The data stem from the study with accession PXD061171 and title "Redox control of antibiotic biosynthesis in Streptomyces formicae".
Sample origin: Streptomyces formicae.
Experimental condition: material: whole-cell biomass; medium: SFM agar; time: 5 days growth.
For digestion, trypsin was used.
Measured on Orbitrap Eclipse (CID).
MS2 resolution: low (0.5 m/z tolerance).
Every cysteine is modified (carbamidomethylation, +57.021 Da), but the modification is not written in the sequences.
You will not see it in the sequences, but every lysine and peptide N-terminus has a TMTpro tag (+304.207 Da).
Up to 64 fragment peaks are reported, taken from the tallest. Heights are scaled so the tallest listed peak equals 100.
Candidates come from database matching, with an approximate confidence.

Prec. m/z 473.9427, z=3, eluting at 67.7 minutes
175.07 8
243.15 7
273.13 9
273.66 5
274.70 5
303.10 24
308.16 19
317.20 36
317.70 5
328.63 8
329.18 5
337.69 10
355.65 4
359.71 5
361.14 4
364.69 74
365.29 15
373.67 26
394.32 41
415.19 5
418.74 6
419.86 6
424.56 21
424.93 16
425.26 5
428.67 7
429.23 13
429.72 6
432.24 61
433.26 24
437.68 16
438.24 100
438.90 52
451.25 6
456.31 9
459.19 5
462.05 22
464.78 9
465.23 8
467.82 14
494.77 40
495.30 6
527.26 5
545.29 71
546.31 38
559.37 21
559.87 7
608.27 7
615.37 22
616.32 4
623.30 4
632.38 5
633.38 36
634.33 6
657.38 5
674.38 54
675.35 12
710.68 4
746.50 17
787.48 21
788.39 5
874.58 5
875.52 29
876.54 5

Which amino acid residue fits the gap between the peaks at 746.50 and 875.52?
The difference is 129.02, which corresponds to glutamate (E), residue mass 129.04.

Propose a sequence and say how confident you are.
QLSLELEQR
Probability correct: 0.99
Also possible: nothing close

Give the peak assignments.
[(175.07, "y1"), (273.13, "y4(2+)"), (303.10, "y2"), (317.20, "b3(2+)"), (337.69, "y5(2+)"), (364.69, "b4-H2O(2+)"), (373.67, "b4(2+)"), (394.32, "y6(2+)"), (415.19, "y3-NH3"), (432.24, "y3"), (437.68, "y7(2+)"), (494.77, "b6(2+) or y8(2+)"), (527.26, "y4-H2O"), (545.29, "y4"), (559.37, "b7(2+)"), (615.37, "b3-H2O"), (633.38, "b3"), (634.33, "b3 isotope"), (674.38, "y5"), (675.35, "y5 isotope"), (746.50, "b4"), (787.48, "y6"), (788.39, "y6 isotope"), (874.58, "y7"), (875.52, "b5"), (876.54, "b5 isotope")]

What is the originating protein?
ATP-dependent 6-phosphofructokinase (pfkA, A0A291Q1J8), residues 252 to 260.